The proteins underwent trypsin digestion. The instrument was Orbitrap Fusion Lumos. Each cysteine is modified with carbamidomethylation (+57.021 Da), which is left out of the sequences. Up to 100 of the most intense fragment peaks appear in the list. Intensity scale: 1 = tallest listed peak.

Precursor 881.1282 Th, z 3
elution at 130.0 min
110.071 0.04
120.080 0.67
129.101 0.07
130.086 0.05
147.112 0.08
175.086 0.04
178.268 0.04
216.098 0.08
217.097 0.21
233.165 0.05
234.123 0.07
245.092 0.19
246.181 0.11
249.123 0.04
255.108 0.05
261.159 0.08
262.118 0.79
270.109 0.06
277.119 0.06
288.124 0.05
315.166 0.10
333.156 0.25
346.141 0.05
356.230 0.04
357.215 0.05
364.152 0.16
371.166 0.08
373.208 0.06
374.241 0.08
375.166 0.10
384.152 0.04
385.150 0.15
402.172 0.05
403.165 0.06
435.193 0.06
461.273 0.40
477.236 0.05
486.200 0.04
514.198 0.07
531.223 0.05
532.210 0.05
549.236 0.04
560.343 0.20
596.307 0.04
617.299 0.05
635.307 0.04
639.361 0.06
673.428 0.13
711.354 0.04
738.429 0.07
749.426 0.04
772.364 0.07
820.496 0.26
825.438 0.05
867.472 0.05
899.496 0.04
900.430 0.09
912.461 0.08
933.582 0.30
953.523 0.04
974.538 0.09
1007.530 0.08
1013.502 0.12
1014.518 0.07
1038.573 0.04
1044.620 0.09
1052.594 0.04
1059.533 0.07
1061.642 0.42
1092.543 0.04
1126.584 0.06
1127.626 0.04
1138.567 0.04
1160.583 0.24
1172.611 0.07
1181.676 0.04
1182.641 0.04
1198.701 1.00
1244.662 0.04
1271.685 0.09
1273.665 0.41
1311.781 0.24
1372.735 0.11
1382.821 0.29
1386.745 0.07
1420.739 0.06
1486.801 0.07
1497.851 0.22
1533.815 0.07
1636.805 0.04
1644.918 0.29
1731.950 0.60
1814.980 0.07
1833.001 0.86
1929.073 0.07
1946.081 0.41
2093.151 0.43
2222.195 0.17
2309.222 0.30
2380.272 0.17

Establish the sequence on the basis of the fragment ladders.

The precursor at m/z 881.1282, charge 3+, has a neutral mass of 2640.363 Da.

Starting from water plus a proton (19.018), the y series reads from the C-terminus:
y1 147.112: +128.094 = K
y2 246.181: +99.069 = V
y3 374.241: +128.060 = Q
y4 461.273: +87.032 = S
y5 560.343: +99.070 = V
y6 673.428: +113.085 = L/I
y7 820.496: +147.068 = F
y8 933.582: +113.086 = L/I
y9 1061.642: +128.060 = Q
y10 1198.701: +137.059 = H
y11 1311.781: +113.080 = L/I
y12 1382.821: +71.040 = A
y13 1497.851: +115.030 = D
y14 1644.918: +147.067 = F
y15 1731.950: +87.032 = S
y16 1833.001: +101.051 = T
y17 1946.081: +113.080 = L/I
y18 2093.151: +147.070 = F
y19 2222.195: +129.044 = E
y20 2309.222: +87.027 = S
y21 2380.272: +71.050 = A
From the last y ion up to MH+: 261.10 = possibly C(+57.02) + T, or F + N, or M(+15.99) + N (order not shown)

b series | from N-terminus | start H+ (1.007):
b2 262.118: +261.111 = possibly F + N (order not shown)
b3 333.156: +71.038 = A
b5 549.236: +216.080 = possibly D + T, or E + S (order not shown)

These steps get as far as <gap 261.111>ASEFLTSFDALHQLFLVSQVK, leaving the gaps open. L = Leu or Ile.

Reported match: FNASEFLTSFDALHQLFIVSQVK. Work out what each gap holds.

261.111 = FN (calculated 261.111)
Its calculated mass is 2640.359 Da, and the precursor gives 2640.363.

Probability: 99%
Peaks accounted for: 110.071 -> Imm-H, 120.080 -> Imm-F, 129.101 -> y1-H2O, 130.086 -> y1-NH3, 147.112 -> y1, 216.098 -> internal-SQ, 233.165 -> internal-FL-CO, 234.123 -> a2, 245.092 -> b2-NH3, 246.181 -> y2, 249.123 -> internal-EF-CO, 261.159 -> internal-FL, 262.118 -> b2, 277.119 -> internal-EF, 315.166 -> internal-VSQ, 333.156 -> b3, 346.141 -> internal-SEF-H2O, 356.230 -> y3-H2O, 357.215 -> y3-NH3, 364.152 -> internal-SEF, 374.241 -> y3, 403.165 -> b4-NH3, 461.273 -> y4, 477.236 -> internal-SEFL, 531.223 -> b5-H2O, 532.210 -> b5-NH3, 549.236 -> b5, 560.343 -> y5, 673.428 -> y6, 749.426 -> y13²⁺, 820.496 -> y7, 933.582 -> y8, 1038.573 -> y18-NH3²⁺, 1044.620 -> y9-NH3, 1061.642 -> y9, 1181.676 -> y10-NH3, 1198.701 -> y10, 1311.781 -> y11, 1382.821 -> y12, 1497.851 -> y13, 1644.918 -> y14, 1731.950 -> y15, 1814.980 -> y16-H2O, 1833.001 -> y16, 1929.073 -> y17-NH3, 1946.081 -> y17, 2093.151 -> y18, 2222.195 -> y19, 2309.222 -> y20, 2380.272 -> y21